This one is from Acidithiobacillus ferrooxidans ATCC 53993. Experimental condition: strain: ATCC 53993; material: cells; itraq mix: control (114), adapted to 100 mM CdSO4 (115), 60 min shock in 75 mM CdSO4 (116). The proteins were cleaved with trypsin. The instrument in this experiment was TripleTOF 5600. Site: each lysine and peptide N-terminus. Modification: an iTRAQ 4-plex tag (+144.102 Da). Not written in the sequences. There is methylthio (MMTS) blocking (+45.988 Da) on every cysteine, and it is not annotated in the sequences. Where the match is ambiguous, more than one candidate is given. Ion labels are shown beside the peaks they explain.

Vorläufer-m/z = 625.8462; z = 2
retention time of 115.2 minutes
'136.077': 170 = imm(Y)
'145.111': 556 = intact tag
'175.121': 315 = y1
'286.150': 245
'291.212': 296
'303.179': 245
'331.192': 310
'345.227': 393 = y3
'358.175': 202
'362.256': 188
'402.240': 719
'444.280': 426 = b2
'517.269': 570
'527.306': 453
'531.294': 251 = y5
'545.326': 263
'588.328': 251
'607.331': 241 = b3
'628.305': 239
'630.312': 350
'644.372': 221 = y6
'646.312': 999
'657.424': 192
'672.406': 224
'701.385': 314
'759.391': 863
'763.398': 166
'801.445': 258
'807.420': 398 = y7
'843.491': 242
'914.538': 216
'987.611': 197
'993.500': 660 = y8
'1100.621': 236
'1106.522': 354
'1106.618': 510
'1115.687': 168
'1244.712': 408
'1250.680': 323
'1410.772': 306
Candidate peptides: {"LWYLADAVR": "very high, 99%"}
Precursor mass error: -13.0 ppm
Taxon: Acidithiobacillus ferrooxidans
Order not shown by the fragments: A5-D6, A7-V8